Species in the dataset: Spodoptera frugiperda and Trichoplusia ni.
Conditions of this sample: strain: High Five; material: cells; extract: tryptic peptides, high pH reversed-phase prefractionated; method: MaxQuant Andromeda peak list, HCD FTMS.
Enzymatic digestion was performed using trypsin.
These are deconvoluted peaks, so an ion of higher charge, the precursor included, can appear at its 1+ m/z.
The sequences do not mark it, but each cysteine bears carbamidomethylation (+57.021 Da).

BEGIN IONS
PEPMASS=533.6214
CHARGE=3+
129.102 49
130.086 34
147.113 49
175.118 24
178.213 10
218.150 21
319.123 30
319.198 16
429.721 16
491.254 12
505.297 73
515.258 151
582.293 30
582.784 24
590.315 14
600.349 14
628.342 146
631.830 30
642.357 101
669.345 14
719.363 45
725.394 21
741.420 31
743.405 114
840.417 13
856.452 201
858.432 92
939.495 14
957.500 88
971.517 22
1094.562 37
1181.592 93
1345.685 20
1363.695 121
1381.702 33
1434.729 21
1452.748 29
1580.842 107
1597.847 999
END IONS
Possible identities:
1. RQTELLDTHSVTAK | high, 99%
Calculated monoisotopic mass: 1597.8424 Da; Mass error: -0.0 ppm; Matched intensity: 57%; Backbone bonds with an ion: 10 of 13; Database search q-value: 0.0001; Protein match: Interaptin-like (LOC113497557, A0A7E5VX85); Location: 1045-1058; Taxon: Trichoplusia ni; Measured neutral mass: 1597.842 Da; Order taken from the database: R1-E4
Peak identities:
129.102,y1-H2O
130.086,y1-NH3
147.113,y1
218.150,y2
319.198,y3
429.721,y8²⁺
505.297,y5
515.258,b4
582.293,b10-H2O²⁺
582.784,b10-NH3²⁺
600.349,a5
628.342,b5
631.830,b11-H2O²⁺
642.357,y6
725.394,y7-H2O
741.420,b6
743.405,y7
840.417,y8-H2O
856.452,b7
858.432,y8
939.495,b8-H2O
957.500,b8
971.517,y9
1094.562,b9
1181.592,b10
1363.695,b12-H2O
1381.702,b12
1434.729,b13-H2O
1452.748,b13